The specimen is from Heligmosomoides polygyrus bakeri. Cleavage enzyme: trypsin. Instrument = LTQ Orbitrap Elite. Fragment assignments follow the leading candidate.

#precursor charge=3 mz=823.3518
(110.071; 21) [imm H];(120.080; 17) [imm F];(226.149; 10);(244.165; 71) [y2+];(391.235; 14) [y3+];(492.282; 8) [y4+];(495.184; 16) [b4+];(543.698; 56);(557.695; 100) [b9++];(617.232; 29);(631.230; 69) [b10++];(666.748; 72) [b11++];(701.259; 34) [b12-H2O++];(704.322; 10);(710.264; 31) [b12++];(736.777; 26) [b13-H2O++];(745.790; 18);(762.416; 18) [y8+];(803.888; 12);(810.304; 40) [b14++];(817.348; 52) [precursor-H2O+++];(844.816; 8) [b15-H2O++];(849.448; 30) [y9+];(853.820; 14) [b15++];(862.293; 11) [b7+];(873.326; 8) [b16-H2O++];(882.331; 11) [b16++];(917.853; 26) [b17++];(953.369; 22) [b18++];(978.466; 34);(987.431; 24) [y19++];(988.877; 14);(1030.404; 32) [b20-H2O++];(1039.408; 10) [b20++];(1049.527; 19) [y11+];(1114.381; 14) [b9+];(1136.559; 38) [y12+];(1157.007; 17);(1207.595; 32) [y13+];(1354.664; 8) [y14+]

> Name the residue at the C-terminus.
The residue is lysine (K).

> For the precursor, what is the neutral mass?
A neutral mass of 2467.034 Da follows from (m/z − 1.00728) × 3.

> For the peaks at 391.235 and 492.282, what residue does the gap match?
The residue matching the gap of 101.047 is threonine (T), residue mass 101.048.

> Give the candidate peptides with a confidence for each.
* [Acetyl]-ADEHHDDDHFASAESGAAATFPK (99%)

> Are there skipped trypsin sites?
None.